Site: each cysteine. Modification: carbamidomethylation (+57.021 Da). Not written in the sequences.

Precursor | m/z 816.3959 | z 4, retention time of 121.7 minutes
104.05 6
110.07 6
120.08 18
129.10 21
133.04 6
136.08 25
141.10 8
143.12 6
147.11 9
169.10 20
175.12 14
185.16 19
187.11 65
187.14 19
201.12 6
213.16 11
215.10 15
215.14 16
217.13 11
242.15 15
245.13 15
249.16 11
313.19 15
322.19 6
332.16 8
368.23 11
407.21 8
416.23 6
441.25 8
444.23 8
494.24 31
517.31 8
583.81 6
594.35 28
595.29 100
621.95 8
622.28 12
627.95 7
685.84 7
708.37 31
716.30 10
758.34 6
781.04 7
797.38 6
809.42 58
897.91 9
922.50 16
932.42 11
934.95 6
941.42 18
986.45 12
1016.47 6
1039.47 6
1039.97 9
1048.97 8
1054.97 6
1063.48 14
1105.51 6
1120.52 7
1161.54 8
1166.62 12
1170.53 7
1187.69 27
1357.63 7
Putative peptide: DVPAYSQDTFKVHYENNSPFLTITSMTR isolated at M+1
Confidence in the match: good
Mods: none | Calculated mass: 3260.5448 Da | Bonds covered: 9 of 27 | From protein: Dolichyl-diphosphooligosaccharide--protein glycosyltransferase subunit 1 (RPN1, P04843) | Organism: Homo sapiens | Precursor neutral mass: 3261.554 Da (M+1 peak) | Order not shown by the fragments: D1-V2, P3-S18, P19-F20, M26-T27
Explained peaks:
- y1 +R, 175.12
- y3 +MT, 407.21
- y4 +S, 494.24
- y5 +T, 595.29
- y6 +I, 708.37
- y7 +T, 809.42
- y8 +L, 922.50
- y10 +PF, 1166.62
- y10^2+, 583.81
- b2 +DV, 215.10
- b20^2+, 1170.53
- y14-17^2+, 797.38
- b18-18^2+, 1039.47
- a2, 187.11
- internal-PA-28, 141.10
- internal-PA, 169.10
- internal-LT-28, 187.14
- internal-LT, 215.14
- internal-PF-28, 217.13
- internal-PF, 245.13
- internal-PAY, 332.16
- imm M, 104.05
- imm H, 110.07
- imm F, 120.08
- imm Y, 136.08
- b18-18^2+ isotope, 1039.97

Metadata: The sample under study is from Homo sapiens. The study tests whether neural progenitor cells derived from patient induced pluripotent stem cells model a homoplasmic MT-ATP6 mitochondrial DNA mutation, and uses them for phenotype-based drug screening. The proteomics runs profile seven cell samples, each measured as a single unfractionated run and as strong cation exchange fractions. Sample details: method: strong cation exchange fractionation; extract: strong cation exchange peptide fraction; fraction: SCX fraction X. Enzymatic digestion was performed using trypsin. Fragmentation type: HCD.